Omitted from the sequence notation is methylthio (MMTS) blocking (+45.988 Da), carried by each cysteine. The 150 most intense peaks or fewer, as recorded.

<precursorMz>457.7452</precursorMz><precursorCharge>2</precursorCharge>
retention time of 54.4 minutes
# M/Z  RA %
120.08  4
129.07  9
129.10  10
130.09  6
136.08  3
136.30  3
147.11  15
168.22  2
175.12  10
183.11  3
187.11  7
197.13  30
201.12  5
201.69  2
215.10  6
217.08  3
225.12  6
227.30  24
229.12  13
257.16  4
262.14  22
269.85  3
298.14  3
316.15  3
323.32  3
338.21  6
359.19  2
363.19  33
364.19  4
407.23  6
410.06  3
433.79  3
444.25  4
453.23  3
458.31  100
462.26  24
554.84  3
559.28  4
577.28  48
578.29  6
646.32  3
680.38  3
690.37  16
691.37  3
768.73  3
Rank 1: (-18.01)-EILDVTDK
Confidence: medium, 75%
Fragment assignments: y1-H2O (129.10); y1-NH3 (130.09); y1 (147.11); int VT-H2O (183.11); int DV-CO (187.11); a2 (197.13); int VT (201.12); int DV (215.10); int TD (217.08); b2 (225.12); int LD (229.12); y2 (262.14); int DVT-H2O (298.14); int DVT (316.15); b3 (338.21); y3 (363.19); y3+i (364.19); y4-H2O (444.25); b4 (453.23); y4 (462.26); y5-H2O (559.28); y5 (577.28); y5+i (578.29); y6 (690.37); y6+i (691.37)

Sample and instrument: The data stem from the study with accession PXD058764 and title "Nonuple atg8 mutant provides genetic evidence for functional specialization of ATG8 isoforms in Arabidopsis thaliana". This one is from Arabidopsis thaliana. The sample: strain: Col-0; material: seedlings, 7-day-old; extract: streptavidin pull-down of biotinylated proteins, on-bead trypsin digest. Protease: trypsin. Fragmentation was carried out by HCD, with Orbitrap Exploris 480 as the instrument.